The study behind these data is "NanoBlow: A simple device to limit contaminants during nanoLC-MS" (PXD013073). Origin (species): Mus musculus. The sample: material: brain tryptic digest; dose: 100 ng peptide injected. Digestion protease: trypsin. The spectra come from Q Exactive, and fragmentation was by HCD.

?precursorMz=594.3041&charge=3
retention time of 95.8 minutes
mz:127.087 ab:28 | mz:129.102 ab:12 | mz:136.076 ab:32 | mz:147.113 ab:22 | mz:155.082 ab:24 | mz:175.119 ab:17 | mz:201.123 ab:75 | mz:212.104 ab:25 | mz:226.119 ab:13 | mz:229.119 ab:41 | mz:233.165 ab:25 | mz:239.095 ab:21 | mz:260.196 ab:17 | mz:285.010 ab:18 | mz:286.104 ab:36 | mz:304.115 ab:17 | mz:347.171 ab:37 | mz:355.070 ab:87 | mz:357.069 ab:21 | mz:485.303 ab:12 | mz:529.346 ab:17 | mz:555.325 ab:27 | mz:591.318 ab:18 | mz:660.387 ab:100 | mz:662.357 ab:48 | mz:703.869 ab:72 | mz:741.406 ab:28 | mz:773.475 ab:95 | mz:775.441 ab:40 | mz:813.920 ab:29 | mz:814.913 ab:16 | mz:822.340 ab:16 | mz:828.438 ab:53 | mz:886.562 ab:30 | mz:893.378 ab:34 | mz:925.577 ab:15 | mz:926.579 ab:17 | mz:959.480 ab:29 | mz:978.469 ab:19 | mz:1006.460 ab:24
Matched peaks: a2 = 127.087, y1-H2O = 129.102, imm Y = 136.076, y1 = 147.113, b2 = 155.082, b3 = 212.104, y2 = 260.196, y5 = 591.318, y6 = 662.357, y13++ = 703.869, y7 = 775.441, y15++ = 813.920, b8 = 822.340, b9 = 893.378, a10 = 978.469, b10 = 1006.460
Peptide candidates:
  GPGYPQAEALLAEAMLK plus a sodium ion in place of a proton (+21.982 Da), site not determined (confidence 90%)
Protein: Endophilin-A1 (Sh3gl2, Q62420)
Location: 83-99
Measured neutral mass: 1779.890 Da